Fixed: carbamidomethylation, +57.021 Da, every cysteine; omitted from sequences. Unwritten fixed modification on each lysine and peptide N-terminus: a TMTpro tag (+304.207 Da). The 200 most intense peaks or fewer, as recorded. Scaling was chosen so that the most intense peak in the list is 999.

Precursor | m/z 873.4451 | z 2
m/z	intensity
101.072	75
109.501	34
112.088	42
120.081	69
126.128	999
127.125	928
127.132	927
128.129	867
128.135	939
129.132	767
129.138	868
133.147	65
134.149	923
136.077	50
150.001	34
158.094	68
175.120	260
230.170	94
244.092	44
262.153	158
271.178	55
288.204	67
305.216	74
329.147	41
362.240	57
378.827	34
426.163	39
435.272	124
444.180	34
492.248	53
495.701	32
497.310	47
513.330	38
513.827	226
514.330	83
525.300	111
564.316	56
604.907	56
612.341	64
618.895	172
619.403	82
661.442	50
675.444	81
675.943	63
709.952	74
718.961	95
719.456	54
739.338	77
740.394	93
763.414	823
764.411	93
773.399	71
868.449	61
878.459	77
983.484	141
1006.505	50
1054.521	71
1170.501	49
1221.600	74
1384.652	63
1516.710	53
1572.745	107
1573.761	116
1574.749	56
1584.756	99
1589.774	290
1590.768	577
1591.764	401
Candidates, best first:
- GYSQQDAQEFLR, probability 0.99
Modifications: only the fixed ones
Molecular formula: C70[13C]7H117N19[15N]2O25
Calculated monoisotopic mass: 1744.8705 Da
Matched intensity: 74%
Cleavages seen: 11 of 11
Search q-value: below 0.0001
Measured neutral mass: 1744.876 Da
Residues whose order the peaks leave open: none
Annotation: 101.072: imm(Q), 112.088: imm(R-NH3), 120.081: imm(F), 126.128: tag reporter, 127.125: tag reporter, 127.132: tag reporter, 128.129: tag reporter, 128.135: tag reporter, 129.132: tag reporter, 129.138: tag reporter, 133.147: tag reporter, 134.149: tag reporter, 136.077: imm(Y), 158.094: y1-NH3, 175.120: y1, 244.092: internal QD, 271.178: y2-NH3, 288.204: y2, 305.216: tag ion, 329.147: internal AQE, 362.240: b1, 435.272: y3, 497.310: a2, 525.300: b2, 564.316: y4, 612.341: b3, 740.394: b4, 763.414: y6, 764.411: y6 13C, 868.449: b5, 878.459: y7, 983.484: b6, 1006.505: y8, 1054.521: b7, 1221.600: y10, 1384.652: y11

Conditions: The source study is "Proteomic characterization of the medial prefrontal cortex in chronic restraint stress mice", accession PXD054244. The sample under study is from Mus musculus. Sample conditions: material: medial prefrontal cortex. Digested with trypsin. Mass spectrometer: Orbitrap Fusion Lumos.